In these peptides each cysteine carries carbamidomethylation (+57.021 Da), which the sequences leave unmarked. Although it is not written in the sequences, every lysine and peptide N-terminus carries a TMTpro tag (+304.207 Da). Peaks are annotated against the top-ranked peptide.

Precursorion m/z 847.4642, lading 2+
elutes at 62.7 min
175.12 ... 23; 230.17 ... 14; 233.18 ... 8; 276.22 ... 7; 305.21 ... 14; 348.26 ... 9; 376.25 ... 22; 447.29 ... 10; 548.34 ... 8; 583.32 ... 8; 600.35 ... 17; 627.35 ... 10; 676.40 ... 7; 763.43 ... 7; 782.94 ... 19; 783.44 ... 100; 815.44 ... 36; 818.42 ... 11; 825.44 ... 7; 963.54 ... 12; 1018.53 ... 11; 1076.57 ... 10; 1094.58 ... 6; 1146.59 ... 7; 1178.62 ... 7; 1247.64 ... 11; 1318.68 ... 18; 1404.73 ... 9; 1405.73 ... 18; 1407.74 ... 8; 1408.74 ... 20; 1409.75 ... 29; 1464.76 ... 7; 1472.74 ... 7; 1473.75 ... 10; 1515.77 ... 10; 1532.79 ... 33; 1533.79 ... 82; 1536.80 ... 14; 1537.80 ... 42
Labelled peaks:
ion	m/z
y1	175.12
y6	600.35
y8	818.42
y10	1018.53
y11	1146.59
y12	1247.64
y13	1318.68
b1	376.25
b2	447.29
b3	548.34
b4	676.40
b5	763.43
b7	963.54
b8	1094.58
y6-NH3	583.32
b8-H2O	1076.57
a1	348.26
whole tag	305.21
Top candidate: AATQSLSMPASLGR - 99%
Formula: C65[13C]7H125N19[15N]2O23S
Calculated monoisotopic mass: 1692.9153 Da
Explained intensity: 30%
Source protein: Matrin-3 (MATR3, P43243)
Protein positions: 31-44
Protein's organism: Homo sapiens
Order not shown by the fragments: P9-G13

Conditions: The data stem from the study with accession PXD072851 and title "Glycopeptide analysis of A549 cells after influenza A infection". Peptides were generated by digestion with trypsin. Fragmentation method: HCD.